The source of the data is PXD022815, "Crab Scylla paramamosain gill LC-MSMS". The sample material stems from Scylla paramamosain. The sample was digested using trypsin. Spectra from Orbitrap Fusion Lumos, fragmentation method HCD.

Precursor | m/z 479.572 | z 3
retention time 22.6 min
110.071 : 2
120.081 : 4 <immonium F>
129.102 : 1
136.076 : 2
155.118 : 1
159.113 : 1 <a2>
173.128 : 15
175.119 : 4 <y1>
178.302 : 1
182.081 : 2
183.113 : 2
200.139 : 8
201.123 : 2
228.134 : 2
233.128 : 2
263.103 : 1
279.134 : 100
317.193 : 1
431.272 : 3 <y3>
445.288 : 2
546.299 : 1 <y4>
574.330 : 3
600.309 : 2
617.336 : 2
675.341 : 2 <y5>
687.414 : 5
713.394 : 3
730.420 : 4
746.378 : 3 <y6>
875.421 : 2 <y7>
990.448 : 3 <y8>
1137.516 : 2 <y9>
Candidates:
1. VSIFDEAEDKQR, fairly confident
Molecular formula: C61H97N17O23
Calculated mass: 1435.6943 Da
Explained intensity: 13%
Backbone bonds with an ion: 8 of 11
Protein: Epidermal cell surface receptor (O3P69_006595, A0AAW0U3A4)
Position in protein: 357-368
Protein's organism: Scylla paramamosain
Measured neutral mass: 1435.694 Da